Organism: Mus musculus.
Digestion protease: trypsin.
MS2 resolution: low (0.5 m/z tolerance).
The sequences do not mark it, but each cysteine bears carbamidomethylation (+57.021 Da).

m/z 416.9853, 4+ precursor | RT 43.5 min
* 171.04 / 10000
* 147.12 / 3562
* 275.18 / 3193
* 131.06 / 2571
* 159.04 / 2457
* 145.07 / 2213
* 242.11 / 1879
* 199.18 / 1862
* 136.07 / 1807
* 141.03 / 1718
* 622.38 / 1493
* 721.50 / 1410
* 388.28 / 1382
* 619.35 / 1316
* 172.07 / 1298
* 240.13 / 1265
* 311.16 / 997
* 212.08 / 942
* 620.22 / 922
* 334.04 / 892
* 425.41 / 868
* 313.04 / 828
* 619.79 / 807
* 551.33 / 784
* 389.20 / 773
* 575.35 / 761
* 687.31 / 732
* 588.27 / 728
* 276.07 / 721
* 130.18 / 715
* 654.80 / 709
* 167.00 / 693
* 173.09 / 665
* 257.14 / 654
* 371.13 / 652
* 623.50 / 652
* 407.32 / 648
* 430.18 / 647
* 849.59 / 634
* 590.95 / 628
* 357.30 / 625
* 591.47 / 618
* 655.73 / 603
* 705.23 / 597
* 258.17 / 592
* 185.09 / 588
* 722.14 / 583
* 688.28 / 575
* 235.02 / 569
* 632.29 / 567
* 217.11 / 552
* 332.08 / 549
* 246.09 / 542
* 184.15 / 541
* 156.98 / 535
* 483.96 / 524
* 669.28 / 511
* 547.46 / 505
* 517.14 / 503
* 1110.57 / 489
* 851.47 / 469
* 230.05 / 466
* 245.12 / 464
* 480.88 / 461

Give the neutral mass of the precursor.
1663.912 Da, obtained as 4 × (m/z − 1.00728).

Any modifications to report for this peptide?
No modification to report.

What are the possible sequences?
VVGTAGSDEKVAYLKK
ID confidence: 0.99
Other possibilities: none found

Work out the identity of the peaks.
m/z 171.04: a(2)
m/z 147.12: y(1)
m/z 275.18: y(2)
m/z 199.18: b(2)
m/z 136.07: immonium Y
m/z 622.38: y(5)
m/z 721.50: y(6)
m/z 388.28: y(3)
m/z 619.35: y(11)^2
m/z 425.41: y(7)^2
m/z 551.33: y(4)
m/z 687.31: b(8)
m/z 654.80: y(12)^2
m/z 623.50: y(5) 13C
m/z 849.59: y(7)
m/z 590.95: y(10)^2
m/z 357.30: b(4)
m/z 669.28: b(8)-H2O
m/z 547.46: y(9)^2